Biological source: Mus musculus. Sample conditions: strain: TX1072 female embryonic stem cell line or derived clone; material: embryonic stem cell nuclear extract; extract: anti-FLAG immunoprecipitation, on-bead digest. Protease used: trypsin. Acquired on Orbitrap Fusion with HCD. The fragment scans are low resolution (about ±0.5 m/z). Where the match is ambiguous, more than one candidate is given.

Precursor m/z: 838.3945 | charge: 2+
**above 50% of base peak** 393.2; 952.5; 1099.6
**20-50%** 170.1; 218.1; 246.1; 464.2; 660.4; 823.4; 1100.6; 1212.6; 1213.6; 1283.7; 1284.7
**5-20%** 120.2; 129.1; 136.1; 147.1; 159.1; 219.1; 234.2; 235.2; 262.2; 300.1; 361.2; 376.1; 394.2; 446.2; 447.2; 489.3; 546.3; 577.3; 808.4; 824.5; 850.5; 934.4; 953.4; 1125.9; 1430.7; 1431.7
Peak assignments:
y1: 147.1
y2: 262.2
y3: 361.2
y4: 489.3
y5: 546.3
y6: 660.4
y7: 823.4
y8: 952.5
y9: 1099.6
y10: 1212.6
y11: 1283.7
y12: 1430.7
b2: 246.1
b3: 393.2
b4: 464.2
b5: 577.3
y1-H2O: 129.1
y8-H2O: 934.4
b3-NH3: 376.1
b4-H2O: 446.2
b4-NH3: 447.2
a2: 218.1
imm(F): 120.2
imm(Y): 136.1
b3 iso1: 394.2
y7 iso1: 824.5
y8 iso1: 953.4
y9 iso1: 1100.6
y10 iso1: 1213.6
y11 iso1: 1284.7
y12 iso1: 1431.7
Proposed sequence: NMFALFEYNGQVDK
ID confidence: 99%
Formula: C76H110N18O23S
Theoretical neutral mass: 1674.7712 Da
Precursor mass error: +1.9 ppm
Share of listed intensity explained: 87%
Bonds covered: 12 of 13
Source protein: Unconventional myosin-X (Myo10, F8VQB6)
Protein's organism: Mus musculus
Residues whose order the peaks leave open: N1-M2